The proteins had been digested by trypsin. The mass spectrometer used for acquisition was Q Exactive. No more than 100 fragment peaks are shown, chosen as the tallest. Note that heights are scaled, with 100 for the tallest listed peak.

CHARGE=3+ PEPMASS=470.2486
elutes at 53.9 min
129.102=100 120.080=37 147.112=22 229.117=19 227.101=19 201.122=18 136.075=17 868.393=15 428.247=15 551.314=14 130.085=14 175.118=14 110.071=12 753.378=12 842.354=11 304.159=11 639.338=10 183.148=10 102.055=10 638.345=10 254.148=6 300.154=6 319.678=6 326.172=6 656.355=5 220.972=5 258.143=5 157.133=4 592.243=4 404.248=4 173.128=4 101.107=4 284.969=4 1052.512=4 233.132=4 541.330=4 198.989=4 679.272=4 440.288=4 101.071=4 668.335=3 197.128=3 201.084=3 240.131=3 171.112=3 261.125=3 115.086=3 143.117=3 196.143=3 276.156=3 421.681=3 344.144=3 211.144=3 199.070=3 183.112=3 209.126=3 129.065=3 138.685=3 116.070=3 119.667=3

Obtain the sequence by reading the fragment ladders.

Precursor record: m/z 470.2486 | charge 3+ | neutral mass 1407.724 Da.

In the y series, reading runs from the C-terminus and begins at water plus a proton (19.018):
y1 147.112: +128.094 = K
y2 276.156: +129.044 = E
y3 404.248: +128.092 = K
y4 551.314: +147.066 = F
y5 638.345: +87.031 = S
y6 753.378: +115.033 = D
y7 868.393: +115.015 = D
y9 1052.512: +184.119 = possibly A + L/I
MH+ exceeds the last y ion by 356.22, corresponding to an unread stretch

From a start of one proton (1.007), the b ions read from the N-terminal end:
b 428.247: +427.240 = an unread stretch
b 541.330: +113.083 = L/I
b 656.355: +115.025 = D

The complement of y 1052.512 lies 71.02 from b 428.247: A

Together the steps give [356.22]ALDDSFKEK, with each open stretch written as its mass. Read L as L or I.

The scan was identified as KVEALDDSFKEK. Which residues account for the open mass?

KVE weighs 356.206, for the gap of 356.22.
The whole peptide comes to 1407.725 Da, against 1407.724 measured.

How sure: near certain, 99%
Fragment annotation: y_1-18 (129.102), imm F (120.080), y_1 (147.112), y_7 (868.393), b_4 (428.247), y_4 (551.314), y_1-17 (130.085), y_6 (753.378), b_6-17 (639.338), imm E (102.055), y_5 (638.345), int. VEA (300.154), y_5(2+) (319.678), b_6 (656.355), y_2-18 (258.143), y_3 (404.248), a_1 (101.107), y_9 (1052.512), b_5 (541.330), y_2 (276.156), int. LDD (344.144), b_2-17 (211.144)